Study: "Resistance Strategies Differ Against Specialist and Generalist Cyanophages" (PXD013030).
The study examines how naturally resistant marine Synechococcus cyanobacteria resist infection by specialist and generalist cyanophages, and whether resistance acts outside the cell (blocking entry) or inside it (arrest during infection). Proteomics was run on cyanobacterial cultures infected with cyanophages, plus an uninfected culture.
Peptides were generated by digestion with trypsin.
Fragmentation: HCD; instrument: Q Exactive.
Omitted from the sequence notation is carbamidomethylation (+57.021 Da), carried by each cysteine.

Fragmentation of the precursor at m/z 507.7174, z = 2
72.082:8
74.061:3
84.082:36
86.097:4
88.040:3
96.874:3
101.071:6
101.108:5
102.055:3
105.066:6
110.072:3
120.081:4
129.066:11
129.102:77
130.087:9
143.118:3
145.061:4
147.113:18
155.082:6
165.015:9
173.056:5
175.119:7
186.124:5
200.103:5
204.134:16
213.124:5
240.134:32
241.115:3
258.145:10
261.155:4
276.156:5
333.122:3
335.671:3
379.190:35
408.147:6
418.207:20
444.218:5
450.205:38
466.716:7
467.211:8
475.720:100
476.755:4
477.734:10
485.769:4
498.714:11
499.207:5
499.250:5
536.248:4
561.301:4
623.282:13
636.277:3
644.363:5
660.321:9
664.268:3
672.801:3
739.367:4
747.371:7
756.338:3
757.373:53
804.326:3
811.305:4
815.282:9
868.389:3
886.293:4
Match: DGGDRYM[Oxidation]GK 0.90
Molecular formula: C40H63N13O16S | Precursor error: -3.3 ppm | Matched intensity: 52% | Backbone bonds with an ion: 6 of 8 | Residues the ladder does not order: G3-D4, R5-Y6
Peak identities: 147.113 [y1], 204.134 [y2], 335.671 [y5 2+], 450.205 [y8 2+], 173.056 [b2], 664.268 [b6], 811.305 [b7], 129.102 [y1-H2O], 130.087 [y1-NH3], 186.124 [y2-H2O], 418.207 [y8-CH4SO 2+], 804.326 [b8-CH4SO], 88.040 [a1], 145.061 [a2], 636.277 [a6], 475.720 [parent-CH4SO 2+], 498.714 [parent-H2O 2+], 499.207 [parent-NH3 2+], 84.082 [K-NH3 immonium], 101.108 [K immonium]